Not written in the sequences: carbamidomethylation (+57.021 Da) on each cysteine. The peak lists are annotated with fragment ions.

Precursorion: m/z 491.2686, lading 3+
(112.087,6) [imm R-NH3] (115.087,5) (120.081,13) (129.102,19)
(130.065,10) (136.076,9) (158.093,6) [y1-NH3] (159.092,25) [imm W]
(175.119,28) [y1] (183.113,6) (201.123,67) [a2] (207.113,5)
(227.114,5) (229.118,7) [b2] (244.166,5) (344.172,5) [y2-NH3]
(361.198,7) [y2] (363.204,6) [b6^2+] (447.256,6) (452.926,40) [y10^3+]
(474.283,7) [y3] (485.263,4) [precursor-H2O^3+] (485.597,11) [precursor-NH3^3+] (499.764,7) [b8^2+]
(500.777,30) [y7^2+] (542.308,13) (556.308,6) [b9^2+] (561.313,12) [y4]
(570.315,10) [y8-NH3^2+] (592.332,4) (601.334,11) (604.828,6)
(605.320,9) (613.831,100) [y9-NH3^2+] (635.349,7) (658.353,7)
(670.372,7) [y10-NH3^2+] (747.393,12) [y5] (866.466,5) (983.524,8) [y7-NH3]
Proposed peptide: DLSRPRWSLWR [very strong]
Modified residues: none | Chemical formula: C67H102N22O16 | Precursor error: -0.3 ppm | Matched intensity: 74% | Bonds covered: 8 of 10 | Neutral mass: 1470.784 Da | Order taken from the database: S3-R4, P5-R6

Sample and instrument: Recorded for this sample: run type: standard. Fragmentation was carried out by HCD. Material: synthetic peptides.